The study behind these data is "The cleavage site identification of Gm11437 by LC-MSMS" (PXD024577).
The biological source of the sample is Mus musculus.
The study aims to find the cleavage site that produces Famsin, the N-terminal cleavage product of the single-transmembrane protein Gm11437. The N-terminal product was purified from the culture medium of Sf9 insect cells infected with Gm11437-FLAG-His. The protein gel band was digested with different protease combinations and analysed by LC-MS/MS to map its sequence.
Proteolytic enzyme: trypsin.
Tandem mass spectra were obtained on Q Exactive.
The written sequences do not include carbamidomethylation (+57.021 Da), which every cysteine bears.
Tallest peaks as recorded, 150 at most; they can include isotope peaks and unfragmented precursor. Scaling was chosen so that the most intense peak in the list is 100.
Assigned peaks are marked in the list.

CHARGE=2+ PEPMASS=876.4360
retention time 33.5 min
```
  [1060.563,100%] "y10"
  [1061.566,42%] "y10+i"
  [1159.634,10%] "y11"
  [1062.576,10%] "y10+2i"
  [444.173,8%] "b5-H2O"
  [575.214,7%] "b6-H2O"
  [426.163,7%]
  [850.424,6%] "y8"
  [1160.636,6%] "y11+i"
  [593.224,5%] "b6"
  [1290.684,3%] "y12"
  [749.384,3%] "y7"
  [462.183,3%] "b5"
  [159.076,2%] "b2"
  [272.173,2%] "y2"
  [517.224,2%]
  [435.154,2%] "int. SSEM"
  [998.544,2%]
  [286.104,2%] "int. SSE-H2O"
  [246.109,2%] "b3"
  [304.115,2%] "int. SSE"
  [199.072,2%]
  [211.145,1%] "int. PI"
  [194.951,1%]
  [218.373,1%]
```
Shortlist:
1. SASSEMVPITTSSTTPR: 99%
Calculated mass: 1750.8407 Da | Mass error: +9.5 ppm | Bond coverage: 8 of 16 | Species: Mus musculus | Stretches of unproven order: S1-A2, S4-E5, P8-I9, T11-T15, P16-R17